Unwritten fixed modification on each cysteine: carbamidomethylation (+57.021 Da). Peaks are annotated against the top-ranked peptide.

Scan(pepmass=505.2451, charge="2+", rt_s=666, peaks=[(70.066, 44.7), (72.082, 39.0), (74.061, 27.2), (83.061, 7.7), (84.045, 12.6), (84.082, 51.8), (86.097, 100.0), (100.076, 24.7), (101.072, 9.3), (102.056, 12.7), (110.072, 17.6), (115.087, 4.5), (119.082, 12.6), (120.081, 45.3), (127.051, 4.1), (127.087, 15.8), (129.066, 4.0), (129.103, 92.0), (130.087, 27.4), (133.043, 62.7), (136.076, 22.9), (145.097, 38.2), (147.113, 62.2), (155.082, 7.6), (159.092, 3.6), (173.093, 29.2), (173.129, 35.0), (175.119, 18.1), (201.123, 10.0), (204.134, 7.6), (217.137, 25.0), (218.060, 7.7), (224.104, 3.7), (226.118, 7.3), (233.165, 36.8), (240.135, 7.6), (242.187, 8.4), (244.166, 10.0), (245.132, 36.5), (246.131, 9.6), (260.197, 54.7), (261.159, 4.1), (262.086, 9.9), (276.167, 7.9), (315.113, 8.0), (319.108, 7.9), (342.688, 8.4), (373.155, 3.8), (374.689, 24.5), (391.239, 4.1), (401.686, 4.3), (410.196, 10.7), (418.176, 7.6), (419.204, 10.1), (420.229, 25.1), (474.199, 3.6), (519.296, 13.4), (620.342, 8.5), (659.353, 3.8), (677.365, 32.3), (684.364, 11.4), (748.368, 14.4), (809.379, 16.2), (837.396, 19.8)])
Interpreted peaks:
ion	m/z
y1 +K	147.113
y2 +L	260.197
y3 +C	420.229
y4 +V	519.296
y5 +T	620.342
y6 +G	677.365
y7 +C	837.396
y7++	419.204
b2 +AT	173.093
y1-H2O	129.103
y1-NH3	130.087
y2-H2O	242.187
y6-H2O	659.353
y7-H2O++	410.196
b2-H2O	155.082
b3-H2O	315.113
a2	145.097
int. TCG	319.108
int. CGTV	418.176
immonium V	72.082
immonium T	74.061
immonium K-NH3	84.082
immonium L/I	86.097
immonium C(cam)	133.043
Interpretation: ATCGTVCLK (99%)
Mods: only the fixed ones | Monoisotopic mass: 1008.4732 Da | Matched intensity: 57% | Bonds covered: 7 of 8 | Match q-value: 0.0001 | Observed mass: 1008.476 Da

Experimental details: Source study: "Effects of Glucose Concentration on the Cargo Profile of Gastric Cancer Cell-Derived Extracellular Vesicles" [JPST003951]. Sample: Mus musculus. Conditions of this sample: strain: GAN-KP gastric cancer cells; material: extracellular vesicles from conditioned medium. Peptides were generated by digestion with trypsin. The instrument used was Q Exactive.